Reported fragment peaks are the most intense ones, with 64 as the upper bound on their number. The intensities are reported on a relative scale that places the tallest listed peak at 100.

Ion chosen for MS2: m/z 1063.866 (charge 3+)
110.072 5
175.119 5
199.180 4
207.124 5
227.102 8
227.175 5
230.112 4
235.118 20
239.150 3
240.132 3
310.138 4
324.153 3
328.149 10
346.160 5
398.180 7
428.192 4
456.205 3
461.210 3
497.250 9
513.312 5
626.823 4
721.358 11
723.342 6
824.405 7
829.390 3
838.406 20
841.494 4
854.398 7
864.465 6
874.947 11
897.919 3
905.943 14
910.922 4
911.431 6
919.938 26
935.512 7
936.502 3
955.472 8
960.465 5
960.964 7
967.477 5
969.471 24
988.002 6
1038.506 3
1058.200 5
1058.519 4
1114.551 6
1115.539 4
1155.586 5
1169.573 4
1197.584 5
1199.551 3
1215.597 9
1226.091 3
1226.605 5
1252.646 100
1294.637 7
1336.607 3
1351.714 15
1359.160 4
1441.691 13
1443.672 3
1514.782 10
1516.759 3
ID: [Acetyl]-TTTQKHDLFTPEPHYVPGYAGFFPQLR (very strong, 99%)
Order taken from the database: T1-T3, Q4-K5, P11-E12, P13-H14, G18-Y19, G21-F23, P24-L26
Fragment ions: Imm-H 110.072 | y1 175.119 | int. PH-CO 207.124 | b2-H2O 227.102 | int. TQ 230.112 | int. PH 235.118 | int. PEP 324.153 | b3-H2O 328.149 | b3 346.160 | int. PHY 398.180 | b4-H2O 456.205 | int. PEPH 461.210 | int. PHYV 497.250 | y4 513.312 | y11++ 626.823 | b12++ 721.358 | int. PEPHYV 723.342 | b14-H2O++ 829.390 | b14++ 838.406 | b7 854.398 | y7 864.465 | y15++ 874.947 | b15-H2O++ 910.922 | b15-NH3++ 911.431 | b15++ 919.938 | y8 935.512 | b16-H2O++ 960.465 | b16-NH3++ 960.964 | b8 967.477 | b16++ 969.471 | y17++ 988.002 | y18++ 1038.506 | precursor-NH3+++ 1058.200 | b9 1114.551 | y10 1155.586 | b10-H2O 1197.584 | b10 1215.597 | y21++ 1226.091 | y11 1252.646 | y22++ 1294.637 | y12 1351.714 | b12 1441.691 | y13 1514.782

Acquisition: The sample comes from Homo sapiens. Conditions of this sample: material: ejaculated spermatozoa. Peptides were generated by digestion with trypsin. Ions fragmented via HCD.